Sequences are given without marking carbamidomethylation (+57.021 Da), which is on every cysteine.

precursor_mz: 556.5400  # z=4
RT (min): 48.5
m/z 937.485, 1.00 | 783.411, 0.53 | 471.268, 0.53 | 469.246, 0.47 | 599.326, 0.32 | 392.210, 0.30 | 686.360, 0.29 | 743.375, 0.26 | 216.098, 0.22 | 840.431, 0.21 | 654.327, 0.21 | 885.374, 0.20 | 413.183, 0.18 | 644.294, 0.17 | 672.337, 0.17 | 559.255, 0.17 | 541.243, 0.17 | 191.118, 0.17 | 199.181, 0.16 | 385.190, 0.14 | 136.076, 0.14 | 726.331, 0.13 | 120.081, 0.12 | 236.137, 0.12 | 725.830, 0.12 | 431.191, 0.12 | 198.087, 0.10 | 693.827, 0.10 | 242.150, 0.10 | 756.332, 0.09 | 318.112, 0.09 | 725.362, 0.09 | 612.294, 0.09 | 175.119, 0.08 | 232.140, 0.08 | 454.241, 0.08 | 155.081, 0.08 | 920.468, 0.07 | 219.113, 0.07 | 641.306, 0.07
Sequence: Q[Deamidated]GMIQLALSGASQPGPSGAPAQR
Match probability: 0.90
Modifications: deamidation on Q1 | Chemical formula: C93H155N29O32S | Precursor mass error: +8.8 ppm | Bond coverage: 12 of 22 | Source protein: Reticulophagy regulator 3 (RETREG3, Q86VR2) | Position in protein: 403-425 | Species: Homo sapiens | Observed mass: 2222.131 Da
Peak labels:
- 155.081: int. PG
- 175.119: y1
- 198.087: int. SQ-H2O
- 216.098: int. SQ
- 236.137: y4²⁺
- 242.150: int. IQ
- 318.112: b3
- 392.210: y8²⁺
- 413.183: b4-H2O
- 431.191: b4
- 454.241: y4-NH3
- 469.246: y10²⁺
- 471.268: y4
- 541.243: b5-H2O
- 559.255: b5
- 599.326: y6
- 654.327: b6-H2O
- 672.337: b6
- 686.360: y7
- 725.362: b7-H2O
- 743.375: b7
- 783.411: y8
- 840.431: y9
- 937.485: y10

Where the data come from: The sample under study is from Homo sapiens. Fragment ions were generated by HCD.